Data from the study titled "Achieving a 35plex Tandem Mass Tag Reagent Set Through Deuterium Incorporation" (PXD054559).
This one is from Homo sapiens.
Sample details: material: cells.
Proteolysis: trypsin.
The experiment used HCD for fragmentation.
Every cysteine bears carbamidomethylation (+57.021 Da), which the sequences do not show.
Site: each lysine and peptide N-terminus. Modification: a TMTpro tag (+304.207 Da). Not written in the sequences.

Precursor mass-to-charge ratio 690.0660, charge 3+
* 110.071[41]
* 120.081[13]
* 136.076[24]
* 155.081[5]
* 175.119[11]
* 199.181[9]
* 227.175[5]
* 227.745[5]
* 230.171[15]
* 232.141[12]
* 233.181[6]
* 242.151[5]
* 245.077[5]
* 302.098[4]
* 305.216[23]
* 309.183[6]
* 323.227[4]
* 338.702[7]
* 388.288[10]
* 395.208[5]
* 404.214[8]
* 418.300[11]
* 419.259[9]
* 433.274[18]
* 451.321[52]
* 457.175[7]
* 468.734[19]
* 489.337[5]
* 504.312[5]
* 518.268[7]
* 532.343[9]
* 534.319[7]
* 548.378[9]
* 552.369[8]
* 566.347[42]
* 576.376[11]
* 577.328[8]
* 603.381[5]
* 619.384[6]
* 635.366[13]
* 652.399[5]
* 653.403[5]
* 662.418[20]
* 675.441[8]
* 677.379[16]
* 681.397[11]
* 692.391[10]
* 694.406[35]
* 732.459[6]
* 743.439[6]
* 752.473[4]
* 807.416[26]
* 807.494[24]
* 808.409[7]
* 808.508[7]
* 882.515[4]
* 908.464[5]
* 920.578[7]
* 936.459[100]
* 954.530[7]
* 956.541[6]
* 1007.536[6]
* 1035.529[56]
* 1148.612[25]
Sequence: QTTGDEVLIIQDK
Match confidence: 99%
Runners-up: none
Formula: C78[13C]14H156N18[15N]4O30; Monoisotopic mass: 2067.1709 Da; Precursor error: +2.6 ppm; Cleavages seen: 12 of 12; Protein match: Dystonin (DST, Q03001); Residues: 5680-5692; Residues the ladder does not order: none
Fragment assignments: 451.321 [y1] | 566.347 [y2] | 694.406 [y3] | 807.494 [y4] | 920.578 [y5] | 433.274 [b1] | 534.319 [b2] | 635.366 [b3] | 692.391 [b4] | 807.416 [b5] | 936.459 [b6] | 1035.529 [b7] | 1148.612 [b8] | 677.379 [y3-NH3] | 338.702 [y3-H2O++] | 908.464 [a6] | 1007.536 [a7] | 199.181 [internal LI-CO] | 227.175 [internal LI] | 242.151 [internal IQ] | 245.077 [internal DE] | 302.098 [internal GDE] | 305.216 [intact tag]